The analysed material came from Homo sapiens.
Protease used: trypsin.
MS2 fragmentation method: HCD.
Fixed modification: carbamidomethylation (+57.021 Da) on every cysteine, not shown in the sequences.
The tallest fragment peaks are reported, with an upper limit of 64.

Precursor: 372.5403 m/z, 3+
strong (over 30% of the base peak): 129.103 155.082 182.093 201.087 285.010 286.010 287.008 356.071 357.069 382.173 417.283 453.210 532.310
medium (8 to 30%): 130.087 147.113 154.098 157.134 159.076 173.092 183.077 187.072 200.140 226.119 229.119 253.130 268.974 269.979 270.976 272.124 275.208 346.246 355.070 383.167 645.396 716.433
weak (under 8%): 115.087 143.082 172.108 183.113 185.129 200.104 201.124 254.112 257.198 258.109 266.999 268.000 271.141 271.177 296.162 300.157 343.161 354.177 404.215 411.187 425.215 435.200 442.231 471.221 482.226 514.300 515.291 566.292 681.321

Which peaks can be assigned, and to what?
129.103 -> y(1)-18; 130.087 -> y(1)-17; 147.113 -> y(1); 172.108 -> a(2); 182.093 -> b(2)-18; 183.077 -> b(2)-17; 200.104 -> b(2); 253.130 -> b(3)-18; 254.112 -> b(3)-17; 257.198 -> y(2)-18; 258.109 -> DAA internal; 271.141 -> b(3); 271.177 -> AAK internal; 272.124 -> AAE internal; 275.208 -> y(2); 300.157 -> ALD internal; 343.161 -> AAEA internal; 346.246 -> y(3); 382.173 -> b(4)-18; 417.283 -> y(4); 453.210 -> b(5)-18; 471.221 -> b(5); 514.300 -> y(5)-18; 532.310 -> y(5); 566.292 -> b(6)-18; 645.396 -> y(6); 681.321 -> b(7)-18; 716.433 -> y(7)

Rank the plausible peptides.
1) QAAEALDAAKK (confidence 0.99)

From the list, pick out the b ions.
b2, b3 and b5.

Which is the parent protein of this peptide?
Intestinal-type alkaline phosphatase (ALPI, P09923), residues 34 to 44.